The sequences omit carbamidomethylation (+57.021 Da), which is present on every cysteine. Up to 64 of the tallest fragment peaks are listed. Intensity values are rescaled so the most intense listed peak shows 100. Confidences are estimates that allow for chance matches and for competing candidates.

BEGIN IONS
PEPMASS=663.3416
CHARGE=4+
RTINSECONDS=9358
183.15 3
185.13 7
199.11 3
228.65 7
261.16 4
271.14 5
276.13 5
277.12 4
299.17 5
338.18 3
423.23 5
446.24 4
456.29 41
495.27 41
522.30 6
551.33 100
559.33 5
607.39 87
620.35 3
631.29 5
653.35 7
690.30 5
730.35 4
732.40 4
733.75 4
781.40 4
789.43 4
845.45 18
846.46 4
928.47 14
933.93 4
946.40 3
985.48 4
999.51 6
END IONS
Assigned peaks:
456.29,y4
228.65,y4²⁺
732.40,y6
789.43,y7
299.17,b3
446.24,b4
559.33,b5
Match: GLQFLILDEADRMLDMGFEPAIR (confidence 90%)
Modified residues: none
Theoretical neutral mass: 2649.3295 Da
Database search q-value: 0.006
Measured neutral mass: 2649.337 Da
Stretches of unproven order: G1-Q3, I6-M16, F18-E19, P20-R23

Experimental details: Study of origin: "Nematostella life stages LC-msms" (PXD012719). The analysed material came from Nematostella vectensis. Proteolysis: trypsin. Spectra from Q Exactive, fragmentation method HCD.